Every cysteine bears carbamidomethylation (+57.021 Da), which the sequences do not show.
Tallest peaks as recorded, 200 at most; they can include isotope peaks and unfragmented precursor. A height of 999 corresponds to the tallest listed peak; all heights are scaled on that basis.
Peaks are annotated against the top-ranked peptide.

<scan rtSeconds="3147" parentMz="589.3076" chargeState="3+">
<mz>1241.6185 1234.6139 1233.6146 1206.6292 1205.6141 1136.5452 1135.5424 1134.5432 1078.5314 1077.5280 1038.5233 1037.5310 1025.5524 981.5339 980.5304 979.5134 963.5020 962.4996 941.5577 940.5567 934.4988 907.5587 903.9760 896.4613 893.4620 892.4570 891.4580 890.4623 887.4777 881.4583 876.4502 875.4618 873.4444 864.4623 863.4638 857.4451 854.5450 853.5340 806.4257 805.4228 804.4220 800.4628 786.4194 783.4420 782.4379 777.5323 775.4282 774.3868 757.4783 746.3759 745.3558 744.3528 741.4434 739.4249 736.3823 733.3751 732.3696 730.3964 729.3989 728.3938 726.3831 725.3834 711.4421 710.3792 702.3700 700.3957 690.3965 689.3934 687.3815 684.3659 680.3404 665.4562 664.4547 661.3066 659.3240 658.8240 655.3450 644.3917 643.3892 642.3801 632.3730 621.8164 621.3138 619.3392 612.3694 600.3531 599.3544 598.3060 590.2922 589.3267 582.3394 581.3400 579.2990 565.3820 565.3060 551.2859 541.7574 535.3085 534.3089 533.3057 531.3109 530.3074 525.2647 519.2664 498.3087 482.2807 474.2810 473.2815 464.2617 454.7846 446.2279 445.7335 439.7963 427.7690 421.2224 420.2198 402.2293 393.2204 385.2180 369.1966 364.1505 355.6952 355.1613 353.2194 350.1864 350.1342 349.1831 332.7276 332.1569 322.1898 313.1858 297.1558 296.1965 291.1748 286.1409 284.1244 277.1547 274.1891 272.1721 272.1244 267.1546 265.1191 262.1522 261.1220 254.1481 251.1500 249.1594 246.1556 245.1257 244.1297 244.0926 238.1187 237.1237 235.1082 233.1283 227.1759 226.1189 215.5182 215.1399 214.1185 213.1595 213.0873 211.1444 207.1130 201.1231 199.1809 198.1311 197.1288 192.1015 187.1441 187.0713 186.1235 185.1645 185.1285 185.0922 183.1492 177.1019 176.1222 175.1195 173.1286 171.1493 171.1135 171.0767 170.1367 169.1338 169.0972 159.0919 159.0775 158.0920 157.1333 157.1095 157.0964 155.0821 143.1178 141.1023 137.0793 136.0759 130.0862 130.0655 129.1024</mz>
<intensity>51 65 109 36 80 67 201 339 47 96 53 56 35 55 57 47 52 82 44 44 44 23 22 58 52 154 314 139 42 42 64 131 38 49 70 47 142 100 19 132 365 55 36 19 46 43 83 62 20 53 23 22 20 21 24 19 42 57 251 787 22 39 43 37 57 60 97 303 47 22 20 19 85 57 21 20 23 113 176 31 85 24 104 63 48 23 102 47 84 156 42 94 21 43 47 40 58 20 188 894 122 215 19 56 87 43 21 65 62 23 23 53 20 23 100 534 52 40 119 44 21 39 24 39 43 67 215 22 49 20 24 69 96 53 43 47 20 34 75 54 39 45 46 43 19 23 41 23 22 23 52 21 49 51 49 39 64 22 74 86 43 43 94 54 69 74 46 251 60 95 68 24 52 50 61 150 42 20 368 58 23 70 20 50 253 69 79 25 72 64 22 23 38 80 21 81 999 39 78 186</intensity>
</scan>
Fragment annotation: 175.1195 (y1), 262.1522 (y2), 349.1831 (y3), 420.2198 (y4), 533.3057 (y5), 267.1546 (y5^2+), 632.3730 (y6), 689.3934 (y7), 804.4220 (y8), 875.4618 (y9), 385.2180 (b3), 498.3087 (b4), 599.3544 (b5), 728.3938 (b6), 891.4580 (b7), 446.2279 (b7^2+), 962.4996 (b8), 1077.5280 (b9), 1134.5432 (b10), 1233.6146 (b11), 157.1095 (y1-18), 158.0920 (y1-17), 245.1257 (y2-17), 332.1569 (y3-17), 786.4194 (y8-18), 857.4451 (y9-18), 581.3400 (b5-18), 291.1748 (b5-18^2+), 710.3792 (b6-18), 355.6952 (b6-18^2+), 873.4444 (b7-18), 700.3957 (a6), 863.4638 (a7), 934.4988 (a8), 1205.6141 (a11), 129.1024 (int. GV-28), 157.0964 (int. GV), 157.1333 (int. LA-28), 159.0775 (int. AS), 185.1285 (int. LA), 185.1645 (int. VL-28), 187.0713 (int. AD), 187.1441 (int. LT-28), 197.1288 (int. LT-18), 207.1130 (int. YA-28), 213.1595 (int. VL), 215.1399 (int. LT), 235.1082 (int. YA), 244.0926 (int. ADG), 272.1244 (int. DGV), 350.1342 (int. YAD), 364.1505 (int. EYA), 136.0759 (immonium Y), 137.0793 (immonium Y isotope), 176.1222 (y1 isotope), 198.1311 (int. LT-18 isotope), 350.1864 (y3 isotope), 421.2224 (y4 isotope), 534.3089 (y5 isotope), 535.3085 (y5 2nd isotope), 582.3394 (b5-18 isotope), 600.3531 (b5 isotope), 690.3965 (y7 isotope), 729.3989 (b6 isotope), 730.3964 (b6 2nd isotope), 805.4228 (y8 isotope), 806.4257 (y8 2nd isotope), 864.4623 (a7 isotope), 892.4570 (b7 isotope), 893.4620 (b7 2nd isotope), 963.5020 (b8 isotope), 1078.5314 (b9 isotope), 1135.5424 (b10 isotope), 1136.5452 (b10 2nd isotope), 1234.6139 (b11 isotope)
Match: RIDLTEYADGVLASSR
Certainty: 99%
Elemental formula: C75H124N22O27 | Precursor mass error: +0.2 ppm | Intensity explained: 60% | Bonds covered: 13 of 15 | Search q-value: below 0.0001 | Protein: ATPase/kinase associated with arginine transport (argK, Q0RFZ9) | Taxon: Frankia alni | Precursor neutral mass: 1764.901 Da | Residues the ladder does not order: R1-D3

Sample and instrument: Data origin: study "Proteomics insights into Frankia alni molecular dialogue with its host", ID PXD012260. Source species: Frankia alni ACN14a. Recorded for this sample: strain: ACN14a. Proteins were proteolysed with trypsin. Acquisition instrument: Q Exactive.